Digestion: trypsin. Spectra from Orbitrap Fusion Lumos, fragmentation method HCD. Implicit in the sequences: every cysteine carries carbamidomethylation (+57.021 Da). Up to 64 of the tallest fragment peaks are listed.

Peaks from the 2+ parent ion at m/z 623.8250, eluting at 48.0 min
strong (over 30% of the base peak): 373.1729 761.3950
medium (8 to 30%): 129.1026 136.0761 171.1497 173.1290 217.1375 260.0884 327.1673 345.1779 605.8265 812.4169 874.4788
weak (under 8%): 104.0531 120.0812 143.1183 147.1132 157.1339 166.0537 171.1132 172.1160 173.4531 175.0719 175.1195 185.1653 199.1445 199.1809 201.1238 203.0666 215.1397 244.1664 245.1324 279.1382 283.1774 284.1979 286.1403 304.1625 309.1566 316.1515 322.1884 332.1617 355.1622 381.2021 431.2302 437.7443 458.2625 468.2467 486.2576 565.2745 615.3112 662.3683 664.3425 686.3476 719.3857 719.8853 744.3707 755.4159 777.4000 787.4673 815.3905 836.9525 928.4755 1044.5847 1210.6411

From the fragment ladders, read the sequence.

Neutral mass 1245.635 Da (precursor m/z 623.8250, 2+).

y ladder as read from the C-terminus, with water plus a proton (19.018) as the base:
y1 175.1195: +156.1017 = R
y2 322.1884: +147.0689 = F
y4 565.2745: +243.0861 = a mass that would fit D + Q, or E + N, or G + W
y5 664.3425: +99.0680 = V
y6 761.3950: +97.0525 = P
y7 874.4788: +113.0838 = L/I
y9 1044.5847: +170.1059 = a mass that would fit A + V, or G + L/I
Subtract the last y ion from the whole peptide (MH+): 202.06 = a mass that would fit A + M, or D + S

We read the b series from the N-terminus, starting from a proton (1.007):
b2 203.0666: +202.0593 = a mass that would fit A + M, or D + S
b3 260.0884: +57.0218 = G
b4 373.1729: +113.0845 = L/I
b5 486.2576: +113.0847 = L/I

From these steps alone: (202.0593 Da)GLLPV(243.0861 Da)FR. Mass does not tell L from I, so L stands for either.

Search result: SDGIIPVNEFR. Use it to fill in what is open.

The gap of 202.0593 is SD, calculated 202.059.
The gap of 243.0861 is NE, calculated 243.086.
Whole peptide: calculated 1245.635 Da, measured 1245.635.

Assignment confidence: firm
Peaks accounted for:
ion	m/z
y1	175.1195
y2	322.1884
y4	565.2745
y5	664.3425
y6	761.3950
y6++	381.2021
y7	874.4788
y7++	437.7443
y9	1044.5847
b2	203.0666
b3	260.0884
b4	373.1729
b5	486.2576
y6-NH3	744.3707
b4-H2O	355.1622
b5-H2O	468.2467
a2	175.0719
a4	345.1779
a5	458.2625
precursor-NH3++	615.3112
int(GI-CO)	143.1183
int(GI)	171.1132
int(GII)	284.1979
int(DGI)	286.1403
imm. F	120.0812
Probable second peptide in the scan: VVYSVLPGKLEAPVDER/3 at m/z 624.35, with b2 199.1445, y2 304.1625, y6 686.3476, y7 815.3905, y8 928.4755, y11 1210.6411